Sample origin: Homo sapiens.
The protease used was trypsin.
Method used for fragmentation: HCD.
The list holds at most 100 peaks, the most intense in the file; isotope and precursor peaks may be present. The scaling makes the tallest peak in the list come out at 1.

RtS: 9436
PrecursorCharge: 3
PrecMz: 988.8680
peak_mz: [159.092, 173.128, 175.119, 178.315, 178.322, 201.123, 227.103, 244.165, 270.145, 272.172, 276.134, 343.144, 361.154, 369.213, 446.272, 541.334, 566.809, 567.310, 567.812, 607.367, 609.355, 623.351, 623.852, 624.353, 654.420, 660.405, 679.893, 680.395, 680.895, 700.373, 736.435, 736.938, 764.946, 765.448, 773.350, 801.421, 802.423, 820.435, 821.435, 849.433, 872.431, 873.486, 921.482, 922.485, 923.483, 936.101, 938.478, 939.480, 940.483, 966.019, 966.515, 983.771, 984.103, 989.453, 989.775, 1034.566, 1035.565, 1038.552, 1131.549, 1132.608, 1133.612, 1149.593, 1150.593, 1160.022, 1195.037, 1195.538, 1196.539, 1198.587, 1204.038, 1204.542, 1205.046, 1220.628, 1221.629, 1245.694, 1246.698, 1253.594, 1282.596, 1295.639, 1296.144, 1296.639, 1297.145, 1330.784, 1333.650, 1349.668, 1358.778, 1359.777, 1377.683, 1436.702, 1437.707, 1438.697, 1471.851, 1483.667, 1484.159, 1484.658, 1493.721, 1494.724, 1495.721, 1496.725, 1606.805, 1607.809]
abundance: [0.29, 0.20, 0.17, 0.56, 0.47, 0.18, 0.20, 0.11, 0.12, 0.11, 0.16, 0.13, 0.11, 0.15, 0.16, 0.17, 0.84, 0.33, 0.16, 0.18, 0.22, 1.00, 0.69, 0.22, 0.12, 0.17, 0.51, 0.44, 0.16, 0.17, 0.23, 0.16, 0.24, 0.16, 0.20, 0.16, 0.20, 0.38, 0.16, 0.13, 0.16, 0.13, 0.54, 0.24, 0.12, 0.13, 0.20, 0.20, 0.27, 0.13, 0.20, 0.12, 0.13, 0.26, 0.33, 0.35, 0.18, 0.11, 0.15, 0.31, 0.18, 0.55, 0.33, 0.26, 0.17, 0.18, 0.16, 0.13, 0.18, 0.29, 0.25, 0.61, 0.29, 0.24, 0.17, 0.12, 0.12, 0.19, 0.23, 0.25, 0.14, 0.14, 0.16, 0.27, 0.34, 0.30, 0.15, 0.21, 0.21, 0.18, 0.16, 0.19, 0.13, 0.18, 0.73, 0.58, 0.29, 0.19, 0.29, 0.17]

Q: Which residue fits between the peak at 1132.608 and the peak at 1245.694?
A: The observed gap, 113.086, agrees with the residue mass of leucine or isoleucine (L/I), 113.084.

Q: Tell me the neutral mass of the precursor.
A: 2963.582 Da, which is the difference m/z − 1.00728 multiplied by 3.

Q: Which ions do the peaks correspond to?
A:
175.119  y(1) +R
446.272  y(4) +TGL
660.405  y(6) +TL
820.435  y(7) +C(cam)
921.482  y(8) +T
1034.566  y(9) +L
1149.593  y(10) +N(deam)
1220.628  y(11) +A
1349.668  y(12) +E
1436.702  y(13) +S
1493.721  y(14) +G
1606.805  y(15) +L
201.123  b(2) +LS
607.367  b(5) +LHR
1132.608  b(10)
566.809  b(10)++
1245.694  b(11) +L
623.351  b(11)++
1358.778  b(12) +L
679.893  b(12)++
1471.851  b(13) +L
736.435  b(13)++
764.946  b(14)++ +G
966.019  b(18)++
802.423  y(7)-H2O
173.128  a(2)
1330.784  a(12)
567.310  b(10)++ 13C
567.812  b(10)++ 13C2
623.852  b(11)++ 13C
624.353  b(11)++ 13C2
680.395  b(12)++ 13C
680.895  b(12)++ 13C2
736.938  b(13)++ 13C
765.448  b(14)++ 13C
821.435  y(7) 13C
922.485  y(8) 13C
923.483  y(8) 13C2
966.515  b(18)++ 13C
1035.565  y(9) 13C
1133.612  b(10) 13C
1150.593  y(10) 13C
1221.629  y(11) 13C
1246.698  b(11) 13C
1359.777  b(12) 13C
1437.707  y(13) 13C
1494.724  y(14) 13C
1495.721  y(14) 13C2
1496.725  y(14) 13C3
1607.809  y(15) 13C

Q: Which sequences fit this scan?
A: LSLHRPALEDLLLGSEAN(deam)LTC(cam)TLTGLR [confident, 99%]